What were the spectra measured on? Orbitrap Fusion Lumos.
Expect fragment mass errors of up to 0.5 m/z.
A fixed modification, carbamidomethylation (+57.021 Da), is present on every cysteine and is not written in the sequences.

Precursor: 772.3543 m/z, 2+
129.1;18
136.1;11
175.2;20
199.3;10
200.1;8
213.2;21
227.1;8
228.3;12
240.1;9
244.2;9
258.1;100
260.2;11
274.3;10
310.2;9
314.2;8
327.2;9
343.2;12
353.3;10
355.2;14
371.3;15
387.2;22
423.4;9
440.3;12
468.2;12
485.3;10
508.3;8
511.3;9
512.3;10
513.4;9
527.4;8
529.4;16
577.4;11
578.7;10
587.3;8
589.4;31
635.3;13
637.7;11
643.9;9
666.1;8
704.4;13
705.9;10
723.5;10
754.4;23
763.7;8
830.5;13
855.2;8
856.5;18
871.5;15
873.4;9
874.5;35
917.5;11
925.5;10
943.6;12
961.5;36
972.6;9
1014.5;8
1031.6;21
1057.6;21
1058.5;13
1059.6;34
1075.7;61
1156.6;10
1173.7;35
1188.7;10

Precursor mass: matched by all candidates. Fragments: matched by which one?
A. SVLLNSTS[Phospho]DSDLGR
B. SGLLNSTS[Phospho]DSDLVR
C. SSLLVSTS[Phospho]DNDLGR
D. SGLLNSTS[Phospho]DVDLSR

Answer: B
b and y ions that find a matching peak: 2 for A, 14 for B, 4 for C and 12 for D.

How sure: probable, 90%
Competing matches: SGLLNST[Phospho]SDSDLVR (unlikely, 5%)
Assigned peaks (first sequence):
- 175.2: y1+
- 240.1: b3-H2O+
- 258.1: b3+
- 274.3: y2+
- 353.3: b4-H2O+
- 371.3: b4+
- 387.2: y3+
- 485.3: b5+
- 587.3: y10++
- 589.4: y5+
- 643.9: y11++
- 704.4: y6+
- 723.5: precursor-H3PO4++
- 763.7: precursor-H2O++
- 871.5: y7+
- 874.5: y8-H3PO4+
- 961.5: y9-H3PO4+
- 1014.5: a10+
- 1059.6: y9+
- 1075.7: y10-H3PO4+
- 1173.7: y10+